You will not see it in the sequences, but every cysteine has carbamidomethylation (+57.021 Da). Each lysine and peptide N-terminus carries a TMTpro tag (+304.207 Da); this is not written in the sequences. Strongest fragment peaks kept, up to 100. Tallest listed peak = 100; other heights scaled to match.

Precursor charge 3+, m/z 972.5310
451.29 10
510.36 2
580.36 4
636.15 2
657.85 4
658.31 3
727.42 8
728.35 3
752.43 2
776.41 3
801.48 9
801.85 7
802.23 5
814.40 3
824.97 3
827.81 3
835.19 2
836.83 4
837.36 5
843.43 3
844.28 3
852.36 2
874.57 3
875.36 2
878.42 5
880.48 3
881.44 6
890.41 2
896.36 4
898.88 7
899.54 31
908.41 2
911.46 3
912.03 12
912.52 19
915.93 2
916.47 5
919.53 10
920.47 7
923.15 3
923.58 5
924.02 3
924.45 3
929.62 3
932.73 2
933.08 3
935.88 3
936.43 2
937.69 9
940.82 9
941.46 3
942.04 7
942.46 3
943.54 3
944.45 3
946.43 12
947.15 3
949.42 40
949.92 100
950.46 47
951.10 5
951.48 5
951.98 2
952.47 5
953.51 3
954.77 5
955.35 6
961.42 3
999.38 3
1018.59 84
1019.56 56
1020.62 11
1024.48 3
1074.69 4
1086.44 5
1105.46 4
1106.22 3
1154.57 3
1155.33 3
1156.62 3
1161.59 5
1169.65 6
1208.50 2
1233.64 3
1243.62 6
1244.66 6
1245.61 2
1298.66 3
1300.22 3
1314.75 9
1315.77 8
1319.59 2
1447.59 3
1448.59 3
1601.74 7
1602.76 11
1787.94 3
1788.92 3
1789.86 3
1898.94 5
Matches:
  VTLTEAVPQAPNQTWTFFEK	99%
Elemental formula: C123[13C]14H209N27[15N]4O38; Calculated mass: 2914.5726 Da; Precursor error: -0.5 ppm; Protein match: Uncharacterized protein (KY5_5610, A0A291QGE9); Protein positions: 120-139; Protein's organism: Streptomyces formicae
Identified fragments: 451.29 y1, 580.36 y2, 727.42 y3, 874.57 y4, 1161.59 y6, 1601.74 y10, 801.48 y10++, 949.92 y13++, 919.53 b6, 1018.59 b7, 1243.62 b9, 1314.75 b10, 657.85 b10++, 940.82 y13-H2O++ or y13-NH3++, 728.35 y3 iso1, 920.47 b6 iso1, 1019.56 b7 iso1, 1315.77 b10 iso1

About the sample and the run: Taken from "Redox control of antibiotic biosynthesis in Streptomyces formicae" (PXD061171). Material from Streptomyces formicae was analysed. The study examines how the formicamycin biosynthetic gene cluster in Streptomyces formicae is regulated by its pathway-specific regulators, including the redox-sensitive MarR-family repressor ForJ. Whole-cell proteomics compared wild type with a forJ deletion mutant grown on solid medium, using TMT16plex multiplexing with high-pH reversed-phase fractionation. Sample details: material: whole-cell biomass; medium: SFM agar; time: 5 days growth. Proteolysis: trypsin. MS2 spectra: CID, acquired on Orbitrap Eclipse. Fragments were measured at unit resolution, so match them within 0.5 m/z.